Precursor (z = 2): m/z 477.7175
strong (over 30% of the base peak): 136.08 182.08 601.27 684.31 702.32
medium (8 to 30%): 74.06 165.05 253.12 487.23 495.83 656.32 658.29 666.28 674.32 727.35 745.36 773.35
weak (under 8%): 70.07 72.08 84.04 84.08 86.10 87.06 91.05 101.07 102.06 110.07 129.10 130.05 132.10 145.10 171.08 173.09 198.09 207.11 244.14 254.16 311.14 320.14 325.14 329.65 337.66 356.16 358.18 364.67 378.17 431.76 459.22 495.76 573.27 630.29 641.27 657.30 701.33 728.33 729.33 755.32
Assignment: RSGGENTAY - 0.99
Mods: none; Error: +0.2 ppm; Species: Homo sapiens
Ion assignments: y1 at 182.08; y2 at 253.12; b2 at 244.14; b4 at 358.18; b5 at 487.23; b6 at 601.27; b7 at 702.32; b8 at 773.35; b7-18 at 684.31; b8-18^2+ at 378.17; a6 at 573.27; a7 at 674.32; a8 at 745.36; int(TA-28) at 145.10; int(TA) at 173.09; imm(T) at 74.06; imm(E-18) at 84.04; imm(N) at 87.06; imm(E) at 102.06; imm(Y) at 136.08

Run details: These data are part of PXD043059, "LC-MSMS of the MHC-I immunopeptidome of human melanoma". Sample source (organism): Homo sapiens. The sample: extract: MHC class I immunoprecipitated peptides. The peptides were not produced by a protease digestion step. The instrument in this experiment was orbitrap.